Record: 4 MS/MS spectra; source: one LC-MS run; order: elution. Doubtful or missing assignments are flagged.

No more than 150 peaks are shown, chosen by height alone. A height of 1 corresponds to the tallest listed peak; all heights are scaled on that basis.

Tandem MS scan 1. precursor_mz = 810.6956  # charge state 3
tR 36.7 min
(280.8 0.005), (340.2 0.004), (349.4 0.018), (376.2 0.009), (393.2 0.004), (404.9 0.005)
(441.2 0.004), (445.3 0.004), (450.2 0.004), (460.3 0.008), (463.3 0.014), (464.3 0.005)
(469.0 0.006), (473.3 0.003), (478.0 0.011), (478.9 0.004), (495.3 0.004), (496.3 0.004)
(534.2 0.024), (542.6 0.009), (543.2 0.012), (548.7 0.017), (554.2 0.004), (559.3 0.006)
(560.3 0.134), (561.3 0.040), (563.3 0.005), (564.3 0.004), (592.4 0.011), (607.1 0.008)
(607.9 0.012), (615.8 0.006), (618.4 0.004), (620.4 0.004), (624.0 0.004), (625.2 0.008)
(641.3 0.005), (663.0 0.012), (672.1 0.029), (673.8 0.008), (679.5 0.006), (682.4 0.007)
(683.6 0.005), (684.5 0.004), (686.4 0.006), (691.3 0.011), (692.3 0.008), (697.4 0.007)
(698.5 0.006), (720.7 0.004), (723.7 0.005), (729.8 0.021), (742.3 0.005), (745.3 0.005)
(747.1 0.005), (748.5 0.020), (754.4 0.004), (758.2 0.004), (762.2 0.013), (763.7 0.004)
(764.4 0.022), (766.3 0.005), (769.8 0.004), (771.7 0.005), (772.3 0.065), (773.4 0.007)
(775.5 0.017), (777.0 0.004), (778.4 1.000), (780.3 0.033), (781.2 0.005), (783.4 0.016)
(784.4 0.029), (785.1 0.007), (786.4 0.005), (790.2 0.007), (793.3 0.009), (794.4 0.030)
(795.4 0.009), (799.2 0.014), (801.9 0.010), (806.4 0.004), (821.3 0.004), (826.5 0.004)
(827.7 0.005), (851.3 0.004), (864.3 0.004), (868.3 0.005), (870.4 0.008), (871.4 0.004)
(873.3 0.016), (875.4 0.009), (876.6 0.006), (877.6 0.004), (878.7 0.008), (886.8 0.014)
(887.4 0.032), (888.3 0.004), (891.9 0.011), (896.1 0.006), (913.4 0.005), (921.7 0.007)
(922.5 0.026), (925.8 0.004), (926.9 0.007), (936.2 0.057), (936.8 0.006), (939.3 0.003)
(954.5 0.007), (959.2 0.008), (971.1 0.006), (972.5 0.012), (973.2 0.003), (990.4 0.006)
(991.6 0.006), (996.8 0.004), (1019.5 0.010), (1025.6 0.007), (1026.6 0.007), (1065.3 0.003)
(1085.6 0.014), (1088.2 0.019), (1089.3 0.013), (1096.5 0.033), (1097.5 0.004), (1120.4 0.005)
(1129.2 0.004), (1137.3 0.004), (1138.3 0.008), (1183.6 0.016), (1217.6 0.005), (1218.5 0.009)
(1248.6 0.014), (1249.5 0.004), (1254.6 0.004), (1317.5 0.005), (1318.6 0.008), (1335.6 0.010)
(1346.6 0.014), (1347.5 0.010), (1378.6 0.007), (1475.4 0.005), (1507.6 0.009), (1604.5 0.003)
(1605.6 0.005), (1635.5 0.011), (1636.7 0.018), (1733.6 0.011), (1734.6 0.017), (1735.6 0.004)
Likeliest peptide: no confident match

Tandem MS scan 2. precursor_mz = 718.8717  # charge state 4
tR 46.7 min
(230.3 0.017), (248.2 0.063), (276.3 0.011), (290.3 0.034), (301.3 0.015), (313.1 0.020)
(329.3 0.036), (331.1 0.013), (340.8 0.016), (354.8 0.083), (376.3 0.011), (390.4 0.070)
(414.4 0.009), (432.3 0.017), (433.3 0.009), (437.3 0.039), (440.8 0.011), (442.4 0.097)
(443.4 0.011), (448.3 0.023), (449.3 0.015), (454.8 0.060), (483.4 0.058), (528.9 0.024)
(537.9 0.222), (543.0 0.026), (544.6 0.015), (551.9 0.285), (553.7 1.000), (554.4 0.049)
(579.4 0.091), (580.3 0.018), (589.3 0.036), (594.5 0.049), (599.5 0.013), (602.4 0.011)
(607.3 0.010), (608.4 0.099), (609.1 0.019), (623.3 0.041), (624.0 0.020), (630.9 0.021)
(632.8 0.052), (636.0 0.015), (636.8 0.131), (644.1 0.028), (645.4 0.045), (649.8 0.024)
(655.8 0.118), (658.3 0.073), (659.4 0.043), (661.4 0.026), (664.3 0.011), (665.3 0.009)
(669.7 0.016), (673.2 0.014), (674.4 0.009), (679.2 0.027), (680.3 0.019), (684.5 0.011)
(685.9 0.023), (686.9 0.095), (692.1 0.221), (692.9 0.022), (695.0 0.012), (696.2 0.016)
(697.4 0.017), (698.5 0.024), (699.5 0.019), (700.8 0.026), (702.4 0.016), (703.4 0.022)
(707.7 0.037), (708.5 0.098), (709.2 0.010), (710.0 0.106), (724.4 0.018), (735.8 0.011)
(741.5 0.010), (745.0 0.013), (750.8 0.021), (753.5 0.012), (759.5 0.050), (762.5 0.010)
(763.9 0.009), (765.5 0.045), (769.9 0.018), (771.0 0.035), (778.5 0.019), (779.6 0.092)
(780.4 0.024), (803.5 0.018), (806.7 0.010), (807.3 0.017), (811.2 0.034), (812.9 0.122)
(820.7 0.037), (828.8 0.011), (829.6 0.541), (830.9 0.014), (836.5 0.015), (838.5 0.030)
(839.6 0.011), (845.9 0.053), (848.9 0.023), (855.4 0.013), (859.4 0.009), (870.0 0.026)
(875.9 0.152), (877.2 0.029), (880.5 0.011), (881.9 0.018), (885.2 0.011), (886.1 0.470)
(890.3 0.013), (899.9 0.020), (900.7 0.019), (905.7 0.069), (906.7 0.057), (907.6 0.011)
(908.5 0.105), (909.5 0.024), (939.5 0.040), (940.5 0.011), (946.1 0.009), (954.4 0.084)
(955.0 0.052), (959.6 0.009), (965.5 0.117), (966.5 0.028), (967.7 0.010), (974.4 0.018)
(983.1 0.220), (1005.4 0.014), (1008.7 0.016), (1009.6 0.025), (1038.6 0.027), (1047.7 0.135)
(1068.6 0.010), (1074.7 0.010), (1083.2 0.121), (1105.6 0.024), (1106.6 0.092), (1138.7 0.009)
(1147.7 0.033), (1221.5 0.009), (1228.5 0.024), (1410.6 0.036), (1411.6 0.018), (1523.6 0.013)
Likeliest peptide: not identified

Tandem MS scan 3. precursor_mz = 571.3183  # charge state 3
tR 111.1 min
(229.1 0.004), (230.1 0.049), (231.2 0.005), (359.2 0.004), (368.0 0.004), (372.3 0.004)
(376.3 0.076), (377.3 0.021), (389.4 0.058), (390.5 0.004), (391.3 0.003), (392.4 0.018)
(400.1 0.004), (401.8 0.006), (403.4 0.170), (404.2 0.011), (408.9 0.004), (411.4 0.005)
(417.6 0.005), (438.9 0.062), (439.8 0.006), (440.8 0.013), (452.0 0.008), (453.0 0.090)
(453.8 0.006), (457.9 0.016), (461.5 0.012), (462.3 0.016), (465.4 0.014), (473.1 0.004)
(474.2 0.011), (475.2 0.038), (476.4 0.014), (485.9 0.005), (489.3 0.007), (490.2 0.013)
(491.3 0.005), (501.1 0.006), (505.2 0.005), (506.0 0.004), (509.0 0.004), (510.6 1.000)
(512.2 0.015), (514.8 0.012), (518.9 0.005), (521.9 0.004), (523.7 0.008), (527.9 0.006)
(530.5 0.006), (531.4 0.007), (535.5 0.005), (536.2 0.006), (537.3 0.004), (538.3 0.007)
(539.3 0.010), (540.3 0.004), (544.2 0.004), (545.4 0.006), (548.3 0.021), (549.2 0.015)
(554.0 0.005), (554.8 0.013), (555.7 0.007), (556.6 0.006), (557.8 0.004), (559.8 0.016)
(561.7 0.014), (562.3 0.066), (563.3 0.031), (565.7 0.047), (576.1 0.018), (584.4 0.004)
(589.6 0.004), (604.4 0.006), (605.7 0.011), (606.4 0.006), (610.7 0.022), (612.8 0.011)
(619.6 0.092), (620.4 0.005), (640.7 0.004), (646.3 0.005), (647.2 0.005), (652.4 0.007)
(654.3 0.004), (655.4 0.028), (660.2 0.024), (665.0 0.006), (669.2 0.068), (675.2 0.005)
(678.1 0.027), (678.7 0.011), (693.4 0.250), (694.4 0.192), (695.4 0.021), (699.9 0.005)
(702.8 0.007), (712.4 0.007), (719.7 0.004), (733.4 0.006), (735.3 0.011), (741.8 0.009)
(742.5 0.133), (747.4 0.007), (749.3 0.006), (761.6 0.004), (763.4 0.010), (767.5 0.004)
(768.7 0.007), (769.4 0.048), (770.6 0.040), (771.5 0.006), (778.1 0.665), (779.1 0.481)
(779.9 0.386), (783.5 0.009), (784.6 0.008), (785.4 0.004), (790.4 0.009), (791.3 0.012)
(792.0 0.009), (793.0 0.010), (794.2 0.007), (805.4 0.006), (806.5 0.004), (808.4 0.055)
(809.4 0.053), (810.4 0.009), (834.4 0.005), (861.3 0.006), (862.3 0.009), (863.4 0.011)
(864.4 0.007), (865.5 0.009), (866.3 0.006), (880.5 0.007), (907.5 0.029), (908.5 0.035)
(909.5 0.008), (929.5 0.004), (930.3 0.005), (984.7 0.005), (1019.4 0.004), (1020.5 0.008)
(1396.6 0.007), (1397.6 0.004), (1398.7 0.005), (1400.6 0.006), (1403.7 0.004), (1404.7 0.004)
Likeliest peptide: no confident match

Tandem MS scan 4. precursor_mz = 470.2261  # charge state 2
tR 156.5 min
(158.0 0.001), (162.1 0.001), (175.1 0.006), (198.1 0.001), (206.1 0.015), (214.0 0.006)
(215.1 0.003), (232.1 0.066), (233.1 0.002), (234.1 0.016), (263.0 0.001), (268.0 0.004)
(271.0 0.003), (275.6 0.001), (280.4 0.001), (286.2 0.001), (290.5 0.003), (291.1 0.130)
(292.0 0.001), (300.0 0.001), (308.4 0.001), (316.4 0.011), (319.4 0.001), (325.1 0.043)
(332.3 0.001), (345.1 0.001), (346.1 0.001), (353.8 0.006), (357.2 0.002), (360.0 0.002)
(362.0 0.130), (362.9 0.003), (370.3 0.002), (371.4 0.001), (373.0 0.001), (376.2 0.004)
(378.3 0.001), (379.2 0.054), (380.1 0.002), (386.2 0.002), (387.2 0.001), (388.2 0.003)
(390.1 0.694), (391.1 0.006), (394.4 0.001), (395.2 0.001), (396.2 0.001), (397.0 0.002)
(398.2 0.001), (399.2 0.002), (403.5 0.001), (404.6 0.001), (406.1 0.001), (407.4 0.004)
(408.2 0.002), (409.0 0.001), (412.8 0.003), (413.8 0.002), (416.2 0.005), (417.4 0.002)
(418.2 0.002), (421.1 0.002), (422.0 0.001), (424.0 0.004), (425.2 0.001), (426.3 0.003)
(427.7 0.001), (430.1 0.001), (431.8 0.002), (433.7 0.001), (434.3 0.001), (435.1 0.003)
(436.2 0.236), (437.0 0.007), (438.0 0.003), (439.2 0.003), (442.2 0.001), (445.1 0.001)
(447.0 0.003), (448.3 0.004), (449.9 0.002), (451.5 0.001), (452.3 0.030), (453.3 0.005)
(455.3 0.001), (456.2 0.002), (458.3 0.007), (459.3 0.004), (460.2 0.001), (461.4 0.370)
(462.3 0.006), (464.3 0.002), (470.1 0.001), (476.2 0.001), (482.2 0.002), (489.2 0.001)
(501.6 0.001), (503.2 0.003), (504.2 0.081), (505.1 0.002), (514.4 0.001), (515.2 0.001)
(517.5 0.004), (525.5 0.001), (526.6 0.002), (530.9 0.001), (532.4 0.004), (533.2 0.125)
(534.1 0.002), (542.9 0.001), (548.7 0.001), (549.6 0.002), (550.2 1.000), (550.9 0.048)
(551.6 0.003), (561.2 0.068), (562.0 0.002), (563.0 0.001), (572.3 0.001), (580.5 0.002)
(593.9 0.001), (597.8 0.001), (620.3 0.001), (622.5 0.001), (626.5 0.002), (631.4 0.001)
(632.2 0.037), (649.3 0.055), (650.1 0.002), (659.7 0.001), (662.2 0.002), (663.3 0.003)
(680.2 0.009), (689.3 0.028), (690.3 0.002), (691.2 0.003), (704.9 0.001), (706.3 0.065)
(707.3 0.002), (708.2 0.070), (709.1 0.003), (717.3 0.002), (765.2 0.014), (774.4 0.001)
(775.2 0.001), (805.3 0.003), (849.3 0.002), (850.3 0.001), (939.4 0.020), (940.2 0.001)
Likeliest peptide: none found

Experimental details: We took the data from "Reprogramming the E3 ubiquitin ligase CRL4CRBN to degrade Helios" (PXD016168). The sample was sourced from Homo sapiens. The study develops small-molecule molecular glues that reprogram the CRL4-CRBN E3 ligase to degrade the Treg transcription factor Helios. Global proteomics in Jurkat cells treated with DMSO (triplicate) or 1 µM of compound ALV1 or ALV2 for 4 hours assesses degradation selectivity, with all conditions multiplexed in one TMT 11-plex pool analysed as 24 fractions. Experimental condition: run type: fraction series; strain: Jurkat; material: cells; health: T-cell acute lymphoblastic leukemia cell line; time: 4 hours; tmt channels: vehicle (DMSO) x3, ALV1 1 µM, ALV2 1 µM; fraction: 4. Protease for the digest: trypsin. Instrument used: Orbitrap Fusion Lumos. Fragmentation used: CID. Fragment m/z values are accurate only to about 0.5.